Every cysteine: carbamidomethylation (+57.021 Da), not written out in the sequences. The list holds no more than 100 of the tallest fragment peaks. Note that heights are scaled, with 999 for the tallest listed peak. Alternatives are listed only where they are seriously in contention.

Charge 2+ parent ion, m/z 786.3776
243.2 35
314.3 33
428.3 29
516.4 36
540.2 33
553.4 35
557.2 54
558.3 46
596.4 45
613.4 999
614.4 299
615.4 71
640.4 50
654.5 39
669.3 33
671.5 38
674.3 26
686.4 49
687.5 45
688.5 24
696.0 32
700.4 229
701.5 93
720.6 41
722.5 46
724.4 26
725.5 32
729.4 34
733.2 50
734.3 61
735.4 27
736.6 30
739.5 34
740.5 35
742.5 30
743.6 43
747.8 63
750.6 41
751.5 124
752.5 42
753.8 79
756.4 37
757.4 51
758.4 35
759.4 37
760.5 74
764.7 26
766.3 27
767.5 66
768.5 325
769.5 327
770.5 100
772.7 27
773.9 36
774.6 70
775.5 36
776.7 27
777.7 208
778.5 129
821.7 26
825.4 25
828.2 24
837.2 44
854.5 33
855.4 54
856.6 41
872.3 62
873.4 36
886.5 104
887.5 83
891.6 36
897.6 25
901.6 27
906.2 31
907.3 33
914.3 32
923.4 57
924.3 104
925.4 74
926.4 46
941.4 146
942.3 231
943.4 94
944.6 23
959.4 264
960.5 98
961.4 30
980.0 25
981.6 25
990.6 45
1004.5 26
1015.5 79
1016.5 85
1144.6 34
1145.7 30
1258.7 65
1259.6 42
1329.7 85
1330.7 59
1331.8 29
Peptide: NQANEEVSSPPMLR
Confidence: 0.99
Elemental formula: C64H106N20O24S; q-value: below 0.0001; Measured neutral mass: 1570.741 Da
What each peak is: 516.4 = y4, 613.4 = y5, 700.4 = y6, 886.5 = y8, 1015.5 = y9, 1144.6 = y10, 1258.7 = y11, 1329.7 = y12, 243.2 = b2, 314.3 = b3, 428.3 = b4, 557.2 = b5, 686.4 = b6, 959.4 = b9, 596.4 = y5-NH3, 769.5 = y7-H2O, 540.2 = b5-NH3, 669.3 = b6-NH3, 854.5 = b8-H2O, 855.4 = b8-NH3, 941.4 = b9-H2O, 942.3 = b9-NH3, 777.7 = parent-H2O 2+, 614.4 = y5 isotope, 701.5 = y6 isotope, 943.4 = b9-NH3 isotope, 960.5 = b9 isotope, 1145.7 = y10 isotope, 1259.6 = y11 isotope, 1330.7 = y12 isotope

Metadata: organism=Magallana gigas. Sample conditions: material: gill mitochondria; extract: phosphoprotein-enriched mitochondrial proteins. Proteolysis was carried out with trypsin. Fragmentation technique: CID. Fragment masses are of low resolution, good to about 0.5 m/z.